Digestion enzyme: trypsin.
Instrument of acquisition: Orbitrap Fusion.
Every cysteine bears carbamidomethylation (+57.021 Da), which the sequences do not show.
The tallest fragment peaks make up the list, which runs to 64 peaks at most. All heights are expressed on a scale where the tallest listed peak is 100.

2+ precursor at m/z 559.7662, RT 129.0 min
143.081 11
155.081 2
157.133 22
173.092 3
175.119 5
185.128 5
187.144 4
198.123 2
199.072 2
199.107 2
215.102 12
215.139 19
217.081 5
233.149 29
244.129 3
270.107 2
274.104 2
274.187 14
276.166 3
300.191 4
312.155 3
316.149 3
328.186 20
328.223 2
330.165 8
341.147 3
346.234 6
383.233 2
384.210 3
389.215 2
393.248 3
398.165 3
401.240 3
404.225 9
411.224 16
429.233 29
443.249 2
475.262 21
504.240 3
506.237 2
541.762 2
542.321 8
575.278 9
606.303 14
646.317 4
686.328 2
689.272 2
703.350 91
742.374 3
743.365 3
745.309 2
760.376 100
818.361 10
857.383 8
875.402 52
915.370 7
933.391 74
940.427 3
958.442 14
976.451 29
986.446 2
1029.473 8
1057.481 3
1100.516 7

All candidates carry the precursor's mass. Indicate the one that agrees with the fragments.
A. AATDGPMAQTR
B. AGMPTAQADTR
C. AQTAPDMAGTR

A - AATDGPMAQTR.

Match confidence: 99%
Assigned peaks: {"175.119": "y1", "276.166": "y2", "404.225": "y3", "475.262": "y4", "606.303": "y5", "703.350": "y6", "760.376": "y7", "875.402": "y8", "976.451": "y9", "143.081": "b2", "244.129": "b3", "686.328": "y6-NH3", "958.442": "y9-H2O", "1029.473": "y10-H2O", "341.147": "b4-H2O", "398.165": "b5-H2O", "155.081": "GP internal", "173.092": "AT internal", "199.072": "TD-H2O internal", "217.081": "TD internal", "270.107": "DGP internal", "274.104": "TDG internal"}